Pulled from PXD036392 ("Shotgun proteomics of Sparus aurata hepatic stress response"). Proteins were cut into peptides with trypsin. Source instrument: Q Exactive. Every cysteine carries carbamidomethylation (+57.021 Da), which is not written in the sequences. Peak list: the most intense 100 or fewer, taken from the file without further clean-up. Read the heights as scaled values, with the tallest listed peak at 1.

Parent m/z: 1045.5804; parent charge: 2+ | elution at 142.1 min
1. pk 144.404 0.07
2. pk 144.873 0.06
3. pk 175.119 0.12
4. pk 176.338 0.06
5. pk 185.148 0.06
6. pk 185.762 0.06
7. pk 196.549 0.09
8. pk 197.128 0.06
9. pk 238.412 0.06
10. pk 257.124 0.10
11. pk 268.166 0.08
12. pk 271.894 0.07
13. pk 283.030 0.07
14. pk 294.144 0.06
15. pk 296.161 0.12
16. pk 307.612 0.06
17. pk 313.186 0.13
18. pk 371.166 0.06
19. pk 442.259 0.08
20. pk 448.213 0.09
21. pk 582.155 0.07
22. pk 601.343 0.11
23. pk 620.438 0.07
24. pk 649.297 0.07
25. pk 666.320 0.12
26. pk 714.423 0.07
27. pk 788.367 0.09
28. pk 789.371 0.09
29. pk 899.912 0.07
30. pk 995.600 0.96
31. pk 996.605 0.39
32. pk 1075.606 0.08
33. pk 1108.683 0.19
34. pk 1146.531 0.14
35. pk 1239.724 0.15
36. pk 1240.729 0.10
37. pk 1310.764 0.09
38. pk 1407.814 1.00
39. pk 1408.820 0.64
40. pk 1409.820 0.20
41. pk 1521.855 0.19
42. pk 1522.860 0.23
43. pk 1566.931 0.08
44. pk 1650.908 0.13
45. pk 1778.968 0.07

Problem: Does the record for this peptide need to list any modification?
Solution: None to report.

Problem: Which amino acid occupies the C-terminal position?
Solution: Arginine (R)

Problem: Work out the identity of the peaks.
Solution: y1 +R at 175.119, y5 at 601.343, y6 +L at 714.423, y9 +PAL at 995.600, y10 +L at 1108.683, y11 +M at 1239.724, y12 +A at 1310.764, y13 +P at 1407.814, y14 +N at 1521.855, b3 +QAI at 313.186, b3-NH3 at 296.161, b6-NH3 at 666.320, int(QQ) at 257.124, int(QQN) at 371.166, y9 isotope at 996.605, y11 isotope at 1240.729, y13 isotope at 1408.820, y13 2nd isotope at 1409.820, y14 isotope at 1522.860

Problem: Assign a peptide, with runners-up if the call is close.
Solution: QAIQQNPAMLPALLQQLGR (99%)

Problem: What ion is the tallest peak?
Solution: The signal at m/z 1407.814 is annotated y13: the last 13 residues (PAMLPALLQQLGR), charge 1+.

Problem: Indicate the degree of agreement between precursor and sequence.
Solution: Against the calculated m/z of 1045.5806, the error is -0.2 ppm.

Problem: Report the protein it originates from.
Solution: UV excision repair protein RAD23 (RAD23A, A0A671XQR5), residues 254 to 272.

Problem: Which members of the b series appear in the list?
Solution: b3.